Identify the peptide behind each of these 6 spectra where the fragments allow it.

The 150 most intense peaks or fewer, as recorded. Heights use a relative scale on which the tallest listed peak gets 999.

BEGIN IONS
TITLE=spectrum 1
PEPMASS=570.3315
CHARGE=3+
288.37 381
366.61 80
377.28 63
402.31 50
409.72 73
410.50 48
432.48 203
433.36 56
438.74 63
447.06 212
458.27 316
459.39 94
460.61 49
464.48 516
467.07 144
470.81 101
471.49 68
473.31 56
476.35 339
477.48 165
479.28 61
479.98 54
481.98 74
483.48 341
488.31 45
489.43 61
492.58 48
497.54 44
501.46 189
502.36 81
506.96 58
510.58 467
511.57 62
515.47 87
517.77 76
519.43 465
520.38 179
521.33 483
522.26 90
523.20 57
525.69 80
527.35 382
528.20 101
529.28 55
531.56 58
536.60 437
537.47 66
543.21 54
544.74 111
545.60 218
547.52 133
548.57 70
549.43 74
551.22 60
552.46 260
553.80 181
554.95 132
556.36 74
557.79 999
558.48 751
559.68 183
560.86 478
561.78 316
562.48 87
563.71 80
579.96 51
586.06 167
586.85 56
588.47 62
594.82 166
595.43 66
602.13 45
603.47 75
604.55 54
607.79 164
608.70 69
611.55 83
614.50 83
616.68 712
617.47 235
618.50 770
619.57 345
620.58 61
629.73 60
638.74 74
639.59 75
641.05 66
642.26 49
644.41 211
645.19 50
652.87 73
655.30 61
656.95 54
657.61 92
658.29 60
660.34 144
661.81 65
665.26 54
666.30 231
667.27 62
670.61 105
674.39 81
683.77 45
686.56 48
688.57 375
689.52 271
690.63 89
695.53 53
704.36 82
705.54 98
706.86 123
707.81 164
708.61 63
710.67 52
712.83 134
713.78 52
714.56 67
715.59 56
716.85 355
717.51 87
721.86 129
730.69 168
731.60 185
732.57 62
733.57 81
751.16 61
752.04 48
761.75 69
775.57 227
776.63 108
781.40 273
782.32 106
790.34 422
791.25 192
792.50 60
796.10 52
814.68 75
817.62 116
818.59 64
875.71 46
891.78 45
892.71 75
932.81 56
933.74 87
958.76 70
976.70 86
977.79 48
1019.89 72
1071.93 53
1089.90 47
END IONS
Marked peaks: 432.48 y4, 519.43 y5 +S, 618.50 y6 +V, 731.60 y7 +L, 875.71 y9 +GS, 467.07 y10++ +G, 510.58 y11++ +S, 616.68 y13++ +VL, 666.30 y14++ +V, 716.85 y15++ +T, 790.34 y16++ +F, 377.28 b4, 476.35 b5 +V, 688.57 b7 +VL, 775.57 b8 +S, 976.70 b11 +GGS, 545.60 b12++ +L, 730.69 b16++, 536.60 b12-H2O++, 501.46 y5-H2O or y11-H2O++, 433.36 y4 iso1, 520.38 y5 iso1, 619.57 y6 iso1, 732.57 y7 iso1, 776.63 b8 iso1, 977.79 b11 iso1
Top hit: GAFTVVLSGGSLVSALTK selected as M+2
Estimated probability: 99%
Modified residues: none

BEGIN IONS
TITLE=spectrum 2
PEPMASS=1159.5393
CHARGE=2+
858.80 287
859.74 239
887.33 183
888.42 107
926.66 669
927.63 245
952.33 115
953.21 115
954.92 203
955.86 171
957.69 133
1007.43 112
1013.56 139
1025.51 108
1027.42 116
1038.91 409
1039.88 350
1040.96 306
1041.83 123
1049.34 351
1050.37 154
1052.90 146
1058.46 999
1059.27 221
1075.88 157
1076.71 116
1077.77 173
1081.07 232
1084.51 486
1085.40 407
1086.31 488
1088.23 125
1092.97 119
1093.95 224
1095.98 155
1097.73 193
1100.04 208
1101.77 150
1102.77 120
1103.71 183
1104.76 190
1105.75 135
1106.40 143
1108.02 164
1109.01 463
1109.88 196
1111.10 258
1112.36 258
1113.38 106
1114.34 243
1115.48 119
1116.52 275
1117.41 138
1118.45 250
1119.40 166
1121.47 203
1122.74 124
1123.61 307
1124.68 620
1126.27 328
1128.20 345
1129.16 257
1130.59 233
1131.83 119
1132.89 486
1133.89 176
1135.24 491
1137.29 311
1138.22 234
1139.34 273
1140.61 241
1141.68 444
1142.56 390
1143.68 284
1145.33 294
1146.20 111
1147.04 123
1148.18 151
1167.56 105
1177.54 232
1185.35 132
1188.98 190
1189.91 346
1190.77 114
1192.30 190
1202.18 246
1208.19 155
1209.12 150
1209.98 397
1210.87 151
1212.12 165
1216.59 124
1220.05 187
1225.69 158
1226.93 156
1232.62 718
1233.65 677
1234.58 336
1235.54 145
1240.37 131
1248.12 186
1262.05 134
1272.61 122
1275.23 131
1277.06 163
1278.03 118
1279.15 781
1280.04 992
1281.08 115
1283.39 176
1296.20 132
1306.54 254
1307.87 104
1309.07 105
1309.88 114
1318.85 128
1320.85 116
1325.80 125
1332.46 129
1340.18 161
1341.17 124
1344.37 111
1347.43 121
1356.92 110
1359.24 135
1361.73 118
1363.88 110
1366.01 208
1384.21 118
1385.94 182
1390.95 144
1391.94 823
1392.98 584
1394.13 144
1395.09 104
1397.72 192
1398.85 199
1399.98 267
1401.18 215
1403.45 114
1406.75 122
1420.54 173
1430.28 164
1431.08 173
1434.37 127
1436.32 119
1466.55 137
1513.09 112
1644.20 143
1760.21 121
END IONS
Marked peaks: 926.66 y9, 1209.98 y12 +PAD, 1366.01 y13 +R, 1513.09 y14 +F, 1058.46 y19++, 1109.01 b9, 1277.06 b11 +PA, 1391.94 b12 +D, 927.63 y9 iso1, 1109.88 b9 iso1, 1210.87 y12 iso1, 1278.03 b11 iso1, 1392.98 b12 iso1
Top hit: AMPNIFMFRPADGNETAGSYK selected as M+1
Estimated probability: 35%
Other candidates: AMPN(+0.98)IFMFRPADGNETAGSYK, 5%; anything else, 60%
A deamidated peptide is hard to tell from a heavier isotope of the unmodified one.

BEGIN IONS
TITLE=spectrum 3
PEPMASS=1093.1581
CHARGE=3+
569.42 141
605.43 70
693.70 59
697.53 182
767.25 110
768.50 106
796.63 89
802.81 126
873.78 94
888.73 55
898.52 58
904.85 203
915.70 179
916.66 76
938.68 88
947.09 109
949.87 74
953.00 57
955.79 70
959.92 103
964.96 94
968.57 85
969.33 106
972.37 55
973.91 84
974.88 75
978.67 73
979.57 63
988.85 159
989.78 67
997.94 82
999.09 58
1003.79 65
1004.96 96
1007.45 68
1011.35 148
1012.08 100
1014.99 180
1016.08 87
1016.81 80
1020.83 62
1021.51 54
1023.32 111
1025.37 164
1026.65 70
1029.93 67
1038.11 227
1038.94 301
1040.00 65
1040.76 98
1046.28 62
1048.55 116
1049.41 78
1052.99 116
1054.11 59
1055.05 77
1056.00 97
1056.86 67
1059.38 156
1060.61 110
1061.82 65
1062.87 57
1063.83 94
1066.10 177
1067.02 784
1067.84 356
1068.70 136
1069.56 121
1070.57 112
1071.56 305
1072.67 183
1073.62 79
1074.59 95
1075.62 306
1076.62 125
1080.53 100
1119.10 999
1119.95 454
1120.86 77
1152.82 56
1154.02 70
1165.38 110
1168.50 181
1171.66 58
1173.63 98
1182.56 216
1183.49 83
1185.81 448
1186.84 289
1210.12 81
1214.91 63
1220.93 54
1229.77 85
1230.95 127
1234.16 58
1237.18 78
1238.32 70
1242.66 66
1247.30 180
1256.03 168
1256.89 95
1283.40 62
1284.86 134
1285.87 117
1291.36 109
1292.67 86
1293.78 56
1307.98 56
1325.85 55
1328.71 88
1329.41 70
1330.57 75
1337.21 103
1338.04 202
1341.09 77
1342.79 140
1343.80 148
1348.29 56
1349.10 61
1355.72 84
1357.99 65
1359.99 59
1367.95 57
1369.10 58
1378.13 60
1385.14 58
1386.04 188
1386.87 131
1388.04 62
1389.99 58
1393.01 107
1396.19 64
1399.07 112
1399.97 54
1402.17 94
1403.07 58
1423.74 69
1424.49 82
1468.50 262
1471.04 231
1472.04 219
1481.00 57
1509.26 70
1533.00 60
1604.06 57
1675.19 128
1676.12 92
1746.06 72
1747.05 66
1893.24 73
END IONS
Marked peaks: 569.42 y5, 697.53 y6 +Q, 796.63 y7 +V, 1071.56 y9 +GW(+31.99), 1185.81 y10 +N, 1284.86 y11 +V, 1386.04 y12 +T, 1533.00 y13 +F, 767.25 y13++, 1604.06 y14 +A, 802.81 y14++, 904.85 y16++ +GF, 968.57 y17++ +Q, 1025.37 y18++ +L, 1154.02 y20++ +EQ, 1182.56 y21++ +G, 1256.03 y22++ +F, 605.43 b5, 768.50 b6 +Y, 915.70 b7 +F, 1229.77 b10 +GEQ, 1342.79 b11 +L, 1471.04 b12 +Q, 1746.06 b15 +GFA, 873.78 b15++, 1893.24 b16 +F, 947.09 b16++, 1291.36 b22++, 1399.07 b24++ +QS, 1367.95 y12-H2O, 1325.85 b11-NH3, 988.85 b17-H2O++, 916.66 b7 iso1, 1072.67 y9 iso1, 1186.84 y10 iso1, 1285.87 y11 iso1, 1343.80 b11 iso1, 1386.87 y12 iso1, 1472.04 b12 iso1, 1747.05 b15 iso1
Top hit: NDM(+15.99)VEYFGEQLQGFAFTVNGW(+31.99)VQSYGSR
Estimated probability: 85%
Other candidates: anything else, 15%
Modified residues: oxidation on M3 and dioxidation on W21 | Mass error: +2.0 ppm

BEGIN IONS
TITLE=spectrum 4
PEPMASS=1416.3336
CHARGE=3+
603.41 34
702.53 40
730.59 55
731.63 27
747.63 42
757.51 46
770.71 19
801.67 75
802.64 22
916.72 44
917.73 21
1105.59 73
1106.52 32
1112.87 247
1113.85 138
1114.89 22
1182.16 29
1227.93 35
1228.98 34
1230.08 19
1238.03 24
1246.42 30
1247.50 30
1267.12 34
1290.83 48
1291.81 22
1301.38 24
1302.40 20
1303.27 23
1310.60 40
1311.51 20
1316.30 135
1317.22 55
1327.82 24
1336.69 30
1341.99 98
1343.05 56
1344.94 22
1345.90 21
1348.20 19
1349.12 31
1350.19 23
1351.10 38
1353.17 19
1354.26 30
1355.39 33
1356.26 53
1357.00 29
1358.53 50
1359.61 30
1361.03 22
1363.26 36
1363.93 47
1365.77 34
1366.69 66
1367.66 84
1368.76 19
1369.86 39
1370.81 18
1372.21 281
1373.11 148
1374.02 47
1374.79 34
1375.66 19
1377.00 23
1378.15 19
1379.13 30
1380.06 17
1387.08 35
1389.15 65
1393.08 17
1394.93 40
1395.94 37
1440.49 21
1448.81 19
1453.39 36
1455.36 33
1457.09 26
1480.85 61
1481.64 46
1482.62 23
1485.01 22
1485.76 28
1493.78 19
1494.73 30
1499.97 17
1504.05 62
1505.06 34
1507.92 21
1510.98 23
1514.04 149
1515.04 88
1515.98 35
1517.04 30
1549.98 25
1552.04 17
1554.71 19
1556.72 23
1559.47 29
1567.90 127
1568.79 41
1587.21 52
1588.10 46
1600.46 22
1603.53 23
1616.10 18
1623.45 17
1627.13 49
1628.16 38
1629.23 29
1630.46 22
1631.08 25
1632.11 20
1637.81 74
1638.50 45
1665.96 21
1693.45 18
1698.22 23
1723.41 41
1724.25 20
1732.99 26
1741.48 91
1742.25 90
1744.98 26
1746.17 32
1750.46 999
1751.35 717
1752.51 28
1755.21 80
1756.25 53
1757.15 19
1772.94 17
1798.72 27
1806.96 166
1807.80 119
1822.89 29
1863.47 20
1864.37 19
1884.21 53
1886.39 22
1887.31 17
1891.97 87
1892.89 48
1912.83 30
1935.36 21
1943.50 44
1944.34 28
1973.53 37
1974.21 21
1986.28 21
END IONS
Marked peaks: 801.67 y7, 916.72 y8 +D, 1112.87 y10 +PV, 1227.93 y11 +D, 1341.99 y12 +N, 1457.09 y13 +D, 1514.04 y14 +G, 1627.13 y15 +L, 1755.21 y17 +GA, 1884.21 y18 +E, 1372.21 y26++, 1750.46 y32++, 1806.96 y33++ +L, 1891.97 y35++ +GL, 1316.30 y36+++ +Y, 747.63 b6, 1504.05 b12, 1567.90 b28++, 1741.48 y32-H2O++, 802.64 y7 iso1, 917.73 y8 iso1, 1113.85 y10 iso1, 1343.05 y12 iso1, 1505.06 b12 iso1, 1515.04 y14 iso1, 1628.16 y15 iso1, 1756.25 y17 iso1
Top hit: WNYGLLPQTWEDPNHAN(+0.98)PEVEGALGDNDPVDVVEIGER selected as M+1
Estimated probability: 45%
Other candidates: WNYGLLPQTWEDPN(+0.98)HANPEVEGALGDNDPVDVVEIGER selected as M+1, 40%; anything else, 15%

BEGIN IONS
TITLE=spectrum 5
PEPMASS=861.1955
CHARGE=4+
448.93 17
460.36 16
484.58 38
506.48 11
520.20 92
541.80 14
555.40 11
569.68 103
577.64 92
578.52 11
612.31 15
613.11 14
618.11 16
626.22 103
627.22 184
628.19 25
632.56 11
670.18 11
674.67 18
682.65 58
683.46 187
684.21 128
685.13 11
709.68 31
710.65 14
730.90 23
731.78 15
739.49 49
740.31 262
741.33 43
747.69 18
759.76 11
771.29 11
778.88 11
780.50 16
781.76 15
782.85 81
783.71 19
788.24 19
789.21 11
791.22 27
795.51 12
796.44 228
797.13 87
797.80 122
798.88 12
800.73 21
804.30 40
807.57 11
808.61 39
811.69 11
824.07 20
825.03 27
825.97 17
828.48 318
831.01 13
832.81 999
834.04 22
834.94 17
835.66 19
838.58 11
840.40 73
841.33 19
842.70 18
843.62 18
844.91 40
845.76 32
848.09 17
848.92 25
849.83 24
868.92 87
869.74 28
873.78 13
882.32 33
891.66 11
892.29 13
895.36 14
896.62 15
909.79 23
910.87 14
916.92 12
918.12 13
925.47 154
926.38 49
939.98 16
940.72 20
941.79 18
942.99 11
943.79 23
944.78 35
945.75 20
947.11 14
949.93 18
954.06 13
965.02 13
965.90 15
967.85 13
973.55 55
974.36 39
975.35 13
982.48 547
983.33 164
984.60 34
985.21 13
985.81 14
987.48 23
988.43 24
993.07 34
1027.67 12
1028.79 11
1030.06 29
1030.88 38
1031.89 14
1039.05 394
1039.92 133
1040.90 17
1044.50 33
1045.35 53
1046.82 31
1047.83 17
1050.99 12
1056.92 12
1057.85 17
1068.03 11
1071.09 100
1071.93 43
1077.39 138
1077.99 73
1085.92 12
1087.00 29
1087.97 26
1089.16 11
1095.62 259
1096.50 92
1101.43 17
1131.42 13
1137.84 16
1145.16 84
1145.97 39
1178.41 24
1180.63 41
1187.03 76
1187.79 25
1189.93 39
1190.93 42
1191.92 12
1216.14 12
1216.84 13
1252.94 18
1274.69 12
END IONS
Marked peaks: 796.44 y8, 868.92 y17++, 925.47 y18++ +L, 982.48 y19++ +N(+0.98), 1039.05 y20++ +L, 1095.62 y21++ +L, 1145.16 y22++ +V, 1180.63 y23++ +A, 1077.39 y32+++, 577.64 b12++, 683.46 b14++ +VL, 740.31 b15++ +L, 797.80 b16++ +N(+0.98), 569.68 b17+++ +L, 627.22 b19+++ or b13++
Top hit: DPPGVHGVHDAAVLLN(+0.98)LGDSITTDHISPAGSIHK
Estimated probability: 25%
Other candidates: anything else, 75%

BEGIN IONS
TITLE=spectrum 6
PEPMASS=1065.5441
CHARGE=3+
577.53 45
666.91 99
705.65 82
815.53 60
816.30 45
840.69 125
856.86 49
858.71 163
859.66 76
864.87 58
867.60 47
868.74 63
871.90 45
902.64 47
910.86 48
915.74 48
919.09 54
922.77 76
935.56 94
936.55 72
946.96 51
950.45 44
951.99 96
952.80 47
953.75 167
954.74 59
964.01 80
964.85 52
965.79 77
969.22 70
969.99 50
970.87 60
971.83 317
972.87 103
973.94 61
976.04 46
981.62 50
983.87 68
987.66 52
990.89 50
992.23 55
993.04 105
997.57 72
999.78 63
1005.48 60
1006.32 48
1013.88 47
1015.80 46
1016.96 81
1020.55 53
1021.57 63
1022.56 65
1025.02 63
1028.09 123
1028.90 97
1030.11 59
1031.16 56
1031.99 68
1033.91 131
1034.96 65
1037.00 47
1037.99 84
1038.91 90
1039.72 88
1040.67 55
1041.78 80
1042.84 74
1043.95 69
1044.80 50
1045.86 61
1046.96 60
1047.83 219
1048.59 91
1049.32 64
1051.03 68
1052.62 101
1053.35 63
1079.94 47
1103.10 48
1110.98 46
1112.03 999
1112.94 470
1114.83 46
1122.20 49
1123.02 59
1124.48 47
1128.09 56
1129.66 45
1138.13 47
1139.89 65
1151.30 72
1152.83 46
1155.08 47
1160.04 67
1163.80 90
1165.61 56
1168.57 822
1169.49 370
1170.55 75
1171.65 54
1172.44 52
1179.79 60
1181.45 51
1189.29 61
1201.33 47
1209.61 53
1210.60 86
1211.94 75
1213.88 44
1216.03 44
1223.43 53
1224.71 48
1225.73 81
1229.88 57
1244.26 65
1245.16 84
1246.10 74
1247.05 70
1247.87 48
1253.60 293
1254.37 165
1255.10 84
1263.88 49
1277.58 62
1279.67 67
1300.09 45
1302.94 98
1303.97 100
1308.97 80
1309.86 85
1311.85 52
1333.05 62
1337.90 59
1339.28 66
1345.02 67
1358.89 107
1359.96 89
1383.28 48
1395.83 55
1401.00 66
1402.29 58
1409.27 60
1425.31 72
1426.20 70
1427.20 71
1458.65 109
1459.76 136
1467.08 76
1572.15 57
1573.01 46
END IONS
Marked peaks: 577.53 y5, 705.65 y7 +GA, 1358.89 y12, 1028.09 y19++, 1112.03 y21++ +PA, 1168.57 y22++ +L, 858.71 b9, 971.83 b10 +L, 1139.89 b12 +PA, 1033.91 b21++, 1163.80 b23++ +M(+15.99)L, 840.69 b9-H2O, 953.75 b10-H2O, 859.66 b9 iso1, 954.74 b10-H2O iso1, 972.87 b10 iso1, 1359.96 y12 iso1
Top hit: TSELSAVGLLPAALQGIN(+0.98)VDDM(+15.99)LYGAALMDK selected as M+1
Estimated probability: 50%
Other candidates: TSELSAVGLLPAALQ(+0.98)GINVDDM(+15.99)LYGAALMDK selected as M+1, 10%; anything else, 40%

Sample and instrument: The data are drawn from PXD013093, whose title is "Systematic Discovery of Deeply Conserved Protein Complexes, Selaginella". Species: Selaginella moellendorffii. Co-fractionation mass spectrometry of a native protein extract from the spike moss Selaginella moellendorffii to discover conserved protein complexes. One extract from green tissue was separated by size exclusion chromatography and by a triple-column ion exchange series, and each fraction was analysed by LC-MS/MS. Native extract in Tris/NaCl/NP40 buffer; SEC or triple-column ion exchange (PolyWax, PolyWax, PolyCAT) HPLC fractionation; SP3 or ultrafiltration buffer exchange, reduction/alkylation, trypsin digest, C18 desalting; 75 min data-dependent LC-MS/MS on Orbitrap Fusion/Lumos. Enzyme used for proteolysis: trypsin. The mass spectrometer was Orbitrap Fusion Lumos. Fragments were measured at unit resolution, so match them within 0.5 m/z.